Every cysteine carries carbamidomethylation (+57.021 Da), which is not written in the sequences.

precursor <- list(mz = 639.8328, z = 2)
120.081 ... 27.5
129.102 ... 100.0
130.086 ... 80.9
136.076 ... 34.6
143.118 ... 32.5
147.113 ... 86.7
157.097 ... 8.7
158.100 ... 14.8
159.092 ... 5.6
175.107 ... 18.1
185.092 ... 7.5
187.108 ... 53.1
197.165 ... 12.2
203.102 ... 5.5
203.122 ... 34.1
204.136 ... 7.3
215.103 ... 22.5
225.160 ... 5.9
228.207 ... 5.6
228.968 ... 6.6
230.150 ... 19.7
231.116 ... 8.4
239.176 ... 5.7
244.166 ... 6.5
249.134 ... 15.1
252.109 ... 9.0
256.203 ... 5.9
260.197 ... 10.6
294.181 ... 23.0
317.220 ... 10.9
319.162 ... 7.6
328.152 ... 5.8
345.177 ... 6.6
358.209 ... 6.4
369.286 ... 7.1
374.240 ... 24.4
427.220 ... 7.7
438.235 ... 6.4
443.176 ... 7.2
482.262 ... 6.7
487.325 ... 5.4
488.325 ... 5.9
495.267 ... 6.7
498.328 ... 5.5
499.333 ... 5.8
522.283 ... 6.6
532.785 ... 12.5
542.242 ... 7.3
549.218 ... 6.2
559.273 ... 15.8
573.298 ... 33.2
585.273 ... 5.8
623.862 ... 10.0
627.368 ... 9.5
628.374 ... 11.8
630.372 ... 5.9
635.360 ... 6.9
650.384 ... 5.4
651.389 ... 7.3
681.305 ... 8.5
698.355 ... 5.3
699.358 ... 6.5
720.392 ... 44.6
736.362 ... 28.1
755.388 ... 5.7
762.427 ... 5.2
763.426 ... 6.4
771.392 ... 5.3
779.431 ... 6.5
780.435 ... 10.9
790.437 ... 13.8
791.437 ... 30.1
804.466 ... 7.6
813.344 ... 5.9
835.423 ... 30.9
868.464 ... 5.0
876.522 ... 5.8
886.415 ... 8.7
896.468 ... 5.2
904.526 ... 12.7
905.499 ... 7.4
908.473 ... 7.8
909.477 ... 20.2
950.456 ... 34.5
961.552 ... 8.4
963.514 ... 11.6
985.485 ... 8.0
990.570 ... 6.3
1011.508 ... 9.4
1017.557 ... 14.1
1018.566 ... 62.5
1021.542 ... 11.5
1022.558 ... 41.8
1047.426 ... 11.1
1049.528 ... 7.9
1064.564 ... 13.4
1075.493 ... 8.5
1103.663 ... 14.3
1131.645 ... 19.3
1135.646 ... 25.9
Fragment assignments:
immonium F	120.081
y1-H2O	129.102
y1-NH3	130.086
y1	147.113
a2	187.108
b2	215.103
y2	294.181
int. PTE	328.152
int. TKD	345.177
b4-NH3	427.220
int. DPTE	443.176
y8²⁺	482.262
y9²⁺	532.785
b5-NH3	542.242
b5	559.273
y6	720.392
y7	835.423
b8	886.415
y8	963.514
b9	985.485
y9	1064.564
Best hit: DVTKDPTEVFK
Probability correct: 99%
Modified residues: none
Calculated mass: 1277.6503 Da
Error: +0.6 ppm
Matched intensity: 38%
Bonds covered: 7 of 10
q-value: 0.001
Observed mass: 1277.651 Da
Cleavage: one end was not made by the enzyme
Stretches of unproven order: D1-V2, P6-E8

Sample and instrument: Conditions of this sample: organism: Metallosphaera javensis; material: whole cells; treatment: none (host monoculture). Proteins were cut into peptides with trypsin. Fragmentation by HCD; spectra measured on Orbitrap Exploris 480.